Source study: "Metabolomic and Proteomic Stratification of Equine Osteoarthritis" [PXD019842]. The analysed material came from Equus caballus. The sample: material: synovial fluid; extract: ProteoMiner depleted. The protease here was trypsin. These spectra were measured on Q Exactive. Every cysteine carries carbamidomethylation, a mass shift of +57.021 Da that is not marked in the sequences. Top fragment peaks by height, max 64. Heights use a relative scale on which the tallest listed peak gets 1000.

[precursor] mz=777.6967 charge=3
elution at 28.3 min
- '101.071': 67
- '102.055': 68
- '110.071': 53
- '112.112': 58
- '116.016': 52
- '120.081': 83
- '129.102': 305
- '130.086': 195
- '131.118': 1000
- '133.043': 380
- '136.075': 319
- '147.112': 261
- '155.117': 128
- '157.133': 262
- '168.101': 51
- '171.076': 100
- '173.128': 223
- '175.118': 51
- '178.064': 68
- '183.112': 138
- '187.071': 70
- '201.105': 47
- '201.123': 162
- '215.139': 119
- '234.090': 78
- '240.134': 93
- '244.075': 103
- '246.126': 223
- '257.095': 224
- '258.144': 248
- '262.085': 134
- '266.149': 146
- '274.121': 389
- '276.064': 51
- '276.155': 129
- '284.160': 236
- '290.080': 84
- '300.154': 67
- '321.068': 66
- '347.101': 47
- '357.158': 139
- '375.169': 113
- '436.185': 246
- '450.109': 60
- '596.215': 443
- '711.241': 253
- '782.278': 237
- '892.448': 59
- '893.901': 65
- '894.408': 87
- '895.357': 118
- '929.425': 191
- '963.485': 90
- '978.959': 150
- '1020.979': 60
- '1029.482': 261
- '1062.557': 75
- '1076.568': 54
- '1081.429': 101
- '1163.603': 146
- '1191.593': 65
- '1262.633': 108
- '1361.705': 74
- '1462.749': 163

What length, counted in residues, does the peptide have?
A total of 20 residues.

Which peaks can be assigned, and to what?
[(147.11, "y1"), (276.16, "y2"), (436.19, "y3"), (596.22, "y4"), (711.24, "y5"), (782.28, "y6"), (895.36, "y7"), (1081.43, "y9"), (893.90, "y15 2+"), (929.43, "y16 2+"), (978.96, "y17 2+"), (1029.48, "y18 2+"), (274.12, "b2"), (375.17, "b3"), (129.10, "y1-H2O"), (130.09, "y1-NH3"), (258.14, "y2-H2O"), (357.16, "b3-H2O"), (246.13, "a2"), (173.13, "internal TV-CO"), (183.11, "internal TV-H2O"), (187.07, "internal GE"), (201.12, "internal TV"), (215.14, "internal TL"), (234.09, "internal CT-CO"), (244.08, "internal CT-H2O"), (262.09, "internal CT"), (276.06, "internal DC"), (290.08, "internal CE"), (300.15, "internal GEL"), (321.07, "internal CC"), (347.10, "internal ADC"), (450.11, "internal CCE"), (102.06, "imm. E"), (133.04, "imm. C(cam)"), (136.08, "imm. Y"), (894.41, "y15 2+ 13C")]

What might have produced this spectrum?
LCTVATLRATYGELADCCEK
Probability: 0.99

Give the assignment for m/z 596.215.
The identity of the m/z 596.215 peak is y4: the last 4 residues (CCEK), charge 1+.